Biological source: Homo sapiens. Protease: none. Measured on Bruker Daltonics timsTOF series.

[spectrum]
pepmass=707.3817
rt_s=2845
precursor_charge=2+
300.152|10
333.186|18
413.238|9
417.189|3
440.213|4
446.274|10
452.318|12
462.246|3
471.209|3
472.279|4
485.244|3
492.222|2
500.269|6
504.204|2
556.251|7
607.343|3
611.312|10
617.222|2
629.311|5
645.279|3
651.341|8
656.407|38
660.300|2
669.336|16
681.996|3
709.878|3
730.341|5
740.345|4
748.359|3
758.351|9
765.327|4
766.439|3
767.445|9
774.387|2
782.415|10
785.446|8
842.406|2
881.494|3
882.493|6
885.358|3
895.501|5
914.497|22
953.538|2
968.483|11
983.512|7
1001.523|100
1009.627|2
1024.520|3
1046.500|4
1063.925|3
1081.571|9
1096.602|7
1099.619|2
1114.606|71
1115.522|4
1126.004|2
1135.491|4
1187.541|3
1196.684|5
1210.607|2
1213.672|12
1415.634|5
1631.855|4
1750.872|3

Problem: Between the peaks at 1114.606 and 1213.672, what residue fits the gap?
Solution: That is a gap of 99.066, so it matches valine (V) (residue mass 99.068).

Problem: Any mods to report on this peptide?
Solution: No, there is none to report.

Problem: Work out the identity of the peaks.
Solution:
y2 333.186
y3 446.274
y5 656.407
y6 785.446
y7 914.497
y8 1001.523
y9 1114.606
y10 1213.672
y10 2+ 607.343
b3 300.152
b4 413.238
b5 500.269
b6 629.311
b7 758.351
b9 968.483
b10 1081.571
y6-H2O 767.445
y8-H2O 983.512
y9-H2O 1096.602
b7-H2O 740.345
a5 472.279
internal-PILK 452.318

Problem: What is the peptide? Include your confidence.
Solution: AEVLSEEPILKW
Certainty: 0.99
Not ruled out: nothing close

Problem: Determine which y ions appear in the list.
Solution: y2, y3, y5, y6, y7, y8, y9 and y10.